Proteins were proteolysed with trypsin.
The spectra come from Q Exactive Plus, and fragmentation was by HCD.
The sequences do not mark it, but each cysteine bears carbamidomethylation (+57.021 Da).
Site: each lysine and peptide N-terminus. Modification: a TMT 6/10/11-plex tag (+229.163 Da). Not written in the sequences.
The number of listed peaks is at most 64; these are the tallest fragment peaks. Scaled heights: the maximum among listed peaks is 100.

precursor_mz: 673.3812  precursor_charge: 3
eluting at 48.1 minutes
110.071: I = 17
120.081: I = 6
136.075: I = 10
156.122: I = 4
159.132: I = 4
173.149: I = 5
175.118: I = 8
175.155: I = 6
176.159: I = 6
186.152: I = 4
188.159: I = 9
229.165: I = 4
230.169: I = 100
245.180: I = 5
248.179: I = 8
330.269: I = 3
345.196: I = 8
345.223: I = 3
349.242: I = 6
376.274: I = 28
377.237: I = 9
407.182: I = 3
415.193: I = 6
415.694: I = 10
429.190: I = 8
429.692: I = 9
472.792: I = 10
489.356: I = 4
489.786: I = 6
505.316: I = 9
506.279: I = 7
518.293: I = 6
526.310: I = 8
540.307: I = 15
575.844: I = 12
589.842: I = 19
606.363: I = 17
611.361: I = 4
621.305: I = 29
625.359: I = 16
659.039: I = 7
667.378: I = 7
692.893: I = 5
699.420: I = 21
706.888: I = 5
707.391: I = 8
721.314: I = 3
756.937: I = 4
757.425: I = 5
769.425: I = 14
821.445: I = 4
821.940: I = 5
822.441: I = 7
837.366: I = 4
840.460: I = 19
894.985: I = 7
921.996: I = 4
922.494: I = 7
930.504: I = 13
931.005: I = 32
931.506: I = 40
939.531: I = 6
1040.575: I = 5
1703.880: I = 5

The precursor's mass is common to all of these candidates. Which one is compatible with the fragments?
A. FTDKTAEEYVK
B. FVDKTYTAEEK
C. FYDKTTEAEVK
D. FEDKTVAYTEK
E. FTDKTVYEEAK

FEDKTVAYTEK, candidate D. Matched b and y ions by option: 5 for A, 7 for B, 5 for C, 18 for D and 6 for E.

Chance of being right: 0.99
Matched peaks:
y1: 376.274
y2: 505.316
y3: 606.363
y4: 769.425
y5: 840.460
y6: 939.531
y7: 1040.575
y8^2: 699.420
y9^2: 756.937
b1: 377.237
b2: 506.279
b3: 621.305
b4^2: 489.786
b5^2: 540.307
b6^2: 589.842
b7^2: 625.359
b8^2: 706.888
b10^2: 821.940
a1: 349.242
parent-H2O^3: 667.378
immonium F: 120.081
immonium Y: 136.075
intact tag: 230.169
b8^2 M+1: 707.391
b10^2 M+1: 822.441